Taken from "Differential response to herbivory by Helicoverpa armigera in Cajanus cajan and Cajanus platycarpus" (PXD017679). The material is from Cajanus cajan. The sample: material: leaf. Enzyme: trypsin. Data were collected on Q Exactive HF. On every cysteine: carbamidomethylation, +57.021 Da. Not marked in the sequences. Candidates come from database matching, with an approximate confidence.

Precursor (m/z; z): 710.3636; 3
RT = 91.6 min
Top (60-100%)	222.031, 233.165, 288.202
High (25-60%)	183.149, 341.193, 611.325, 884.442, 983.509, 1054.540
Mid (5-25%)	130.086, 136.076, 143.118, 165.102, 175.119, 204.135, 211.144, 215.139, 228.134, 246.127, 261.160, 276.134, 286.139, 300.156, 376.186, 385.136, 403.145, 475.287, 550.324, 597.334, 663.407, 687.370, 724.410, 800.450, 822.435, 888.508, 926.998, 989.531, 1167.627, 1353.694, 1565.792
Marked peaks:
m/z 130.09: y1-NH3
m/z 204.14: y2
m/z 233.17: a2
m/z 261.16: b2
m/z 286.14: int GID
m/z 300.16: int IDA
m/z 341.19: y3
m/z 376.19: b3
m/z 403.15: int DETG
m/z 611.33: y6
m/z 724.41: y7
m/z 884.44: y8
m/z 983.51: y9
m/z 1054.54: y10
m/z 1167.63: y11
m/z 1353.69: y13
Putative IDs:
  FIDETGIDALAVCIGNVHGK: high
Modifications: only the fixed ones; Molecular formula: C93H149N25O30S; Calculated monoisotopic mass: 2128.0623 Da; Mass error: +3.1 ppm; Share of listed intensity explained: 48%; Bonds covered: 11 of 19; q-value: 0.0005; From protein: D-tagatose-1,6-bisphosphate aldolase subunit gatY (KK1_011726, A0A151TEK4); Position in protein: 1191-1210; Stretches of unproven order: F1-I2, E4-I7, D8-A9, G15-V17, G19-K20